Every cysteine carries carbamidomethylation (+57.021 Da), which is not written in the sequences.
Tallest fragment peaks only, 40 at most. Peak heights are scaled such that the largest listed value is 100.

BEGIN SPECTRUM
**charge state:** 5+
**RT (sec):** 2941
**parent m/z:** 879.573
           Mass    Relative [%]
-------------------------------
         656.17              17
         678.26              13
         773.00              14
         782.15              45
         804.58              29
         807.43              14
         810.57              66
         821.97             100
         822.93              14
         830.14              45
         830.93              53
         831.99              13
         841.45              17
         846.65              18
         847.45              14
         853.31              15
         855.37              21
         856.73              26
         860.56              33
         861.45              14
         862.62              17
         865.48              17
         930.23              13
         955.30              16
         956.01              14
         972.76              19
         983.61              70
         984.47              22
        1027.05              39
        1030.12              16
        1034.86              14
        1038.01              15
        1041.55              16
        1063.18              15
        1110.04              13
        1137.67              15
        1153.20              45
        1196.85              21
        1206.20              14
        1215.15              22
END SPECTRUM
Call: MQVDQEEPHTEEQQQQPQT(ph)PAENKAESEEMETSQAGSK, probability 65%; alternatively MQVDQEEPHTEEQQQQPQTPAENKAES(ph)EEMETSQAGSK, probability 20%; alternatively anything else, probability 15%
These differ only in where the modification sits.
Assigned peaks under the best match: 678.26: y7; 807.43: y8; 810.57: y22 3+; 853.31: y23 3+; 855.37: b14 2+; 983.61: b16 2+; 1038.01: b26 3+; 1110.04: b28 3+; 1137.67: b19-H3PO4 2+; 1153.20: b29 3+; 1215.15: y22 2+

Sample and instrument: Sample from Mus musculus. Peptides were generated by digestion with trypsin. Fragmentation by CID; spectra measured on LTQ Orbitrap Elite. Low-resolution MS/MS; allow 0.5 m/z on fragment masses.